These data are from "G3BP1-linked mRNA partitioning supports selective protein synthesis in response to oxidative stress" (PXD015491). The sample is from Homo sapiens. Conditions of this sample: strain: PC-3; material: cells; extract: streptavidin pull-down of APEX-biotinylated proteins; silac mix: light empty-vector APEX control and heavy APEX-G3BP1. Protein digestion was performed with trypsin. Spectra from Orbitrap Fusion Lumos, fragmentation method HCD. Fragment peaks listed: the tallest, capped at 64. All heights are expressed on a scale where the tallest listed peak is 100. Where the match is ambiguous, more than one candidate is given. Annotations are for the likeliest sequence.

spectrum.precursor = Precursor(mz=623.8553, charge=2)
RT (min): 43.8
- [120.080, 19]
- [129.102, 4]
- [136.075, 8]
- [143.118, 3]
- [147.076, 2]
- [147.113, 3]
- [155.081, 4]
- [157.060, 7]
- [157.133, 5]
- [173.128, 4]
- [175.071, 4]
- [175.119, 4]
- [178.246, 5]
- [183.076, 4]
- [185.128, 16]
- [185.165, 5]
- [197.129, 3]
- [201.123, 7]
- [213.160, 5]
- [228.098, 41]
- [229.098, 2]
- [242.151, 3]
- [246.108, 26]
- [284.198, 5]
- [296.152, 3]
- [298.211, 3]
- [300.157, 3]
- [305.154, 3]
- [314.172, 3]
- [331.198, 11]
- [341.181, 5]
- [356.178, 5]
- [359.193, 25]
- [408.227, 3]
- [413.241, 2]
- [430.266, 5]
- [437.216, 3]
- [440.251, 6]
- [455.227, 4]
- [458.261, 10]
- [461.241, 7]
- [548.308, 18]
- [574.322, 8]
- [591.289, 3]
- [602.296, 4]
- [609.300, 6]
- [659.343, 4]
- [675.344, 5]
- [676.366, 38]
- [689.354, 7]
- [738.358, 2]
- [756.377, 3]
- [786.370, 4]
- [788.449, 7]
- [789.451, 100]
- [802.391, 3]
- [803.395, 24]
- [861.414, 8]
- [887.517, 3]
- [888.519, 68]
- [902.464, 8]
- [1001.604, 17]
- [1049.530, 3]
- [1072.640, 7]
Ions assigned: y6 789.451; y7 888.519; b3-H2O 228.098; y5 676.366; b3 246.108; b4 359.193; y4 548.308; y8 1001.604; y1 185.128; a4 331.198; b5 458.261; immonium Y 136.075; y9 1072.640; b2-H2O 157.060; b5-H2O 440.251; a5 430.266; LV-CO internal 185.165; LV internal 213.160; b4-H2O 341.181; ALV internal 284.198; y5-NH3 659.343; b2 175.071; y2 298.211; IQ internal 242.151; a2 147.076
Hits:
  SSALVIQSYIR[Label:13C(6)15N(4)] (secure)
Modifications: a heavy SILAC label on R11
Calculated mass: 1245.6957 Da
Share of listed intensity explained: 68%
Backbone bonds with an ion: 8 of 10
Species: Homo sapiens
Stretches of unproven order: S8-Y9